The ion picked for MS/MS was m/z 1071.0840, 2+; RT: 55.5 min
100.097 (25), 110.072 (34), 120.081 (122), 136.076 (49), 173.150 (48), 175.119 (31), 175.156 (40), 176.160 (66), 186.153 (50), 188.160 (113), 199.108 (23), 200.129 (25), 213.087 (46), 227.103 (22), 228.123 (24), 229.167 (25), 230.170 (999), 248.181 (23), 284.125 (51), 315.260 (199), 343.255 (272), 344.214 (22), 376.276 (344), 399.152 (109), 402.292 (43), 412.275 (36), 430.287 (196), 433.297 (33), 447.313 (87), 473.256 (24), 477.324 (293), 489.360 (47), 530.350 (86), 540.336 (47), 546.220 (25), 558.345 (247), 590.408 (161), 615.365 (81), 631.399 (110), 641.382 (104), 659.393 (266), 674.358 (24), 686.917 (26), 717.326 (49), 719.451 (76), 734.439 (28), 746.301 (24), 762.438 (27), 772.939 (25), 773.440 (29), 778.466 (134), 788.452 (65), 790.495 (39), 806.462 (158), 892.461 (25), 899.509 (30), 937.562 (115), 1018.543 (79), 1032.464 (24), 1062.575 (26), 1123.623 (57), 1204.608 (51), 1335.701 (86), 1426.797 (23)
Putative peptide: [+229.1629]-LSQTFPN[+0.9840]ADFAEITK[+229.1629]
ID confidence: 98%
Could also be: nothing close
PTMs: a TMT 6/10/11-plex tag on the N-terminus, deamidation on N7 and a TMT 6/10/11-plex tag on K15; Monoisotopic mass: 2140.1458 Da; Share of listed intensity explained: 79%; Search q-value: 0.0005; From protein: Albumin (Alb, P07724); Residues: 243-257; Species: Mus musculus; Residues whose order the peaks leave open: P6-N7, A8-D9
Ion assignments: 376.276 [y1] | 477.324 [y2] | 590.408 [y3] | 719.451 [y4] | 790.495 [y5] | 937.562 [y6] | 1123.623 [y8] | 1335.701 [y10] | 343.255 [b1] | 430.287 [b2] | 558.345 [b3] | 659.393 [b4] | 806.462 [b5] | 1018.543 [b7] | 1204.608 [b9] | 412.275 [b2-H2O] | 540.336 [b3-H2O] | 641.382 [b4-H2O] | 788.452 [b5-H2O] | 315.260 [a1] | 402.292 [a2] | 530.350 [a3] | 631.399 [a4] | 778.466 [a5] | 1062.575 [p-NH3^2] | 213.087 [int. PN[+0.9840]] | 284.125 [int. PN[+0.9840]A] | 399.152 [int. PN[+0.9840]AD] | 546.220 [int. PN[+0.9840]ADF] | 120.081 [imm F] | 230.170 [tag ion]

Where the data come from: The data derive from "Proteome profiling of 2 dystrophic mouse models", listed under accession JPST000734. The biological material was derived from Mus musculus. Conditions of this sample: strain: C57BL/6 background; material: tibialis anterior muscle; health: mixed: healthy and Duchenne muscular dystrophy models; multiplexed genotypes: wild type, mdx, mdx52 (3 mice each); fraction: IEF fraction 21. Protein digestion was performed with trypsin. Fragment spectra were generated by HCD and measured on Q Exactive.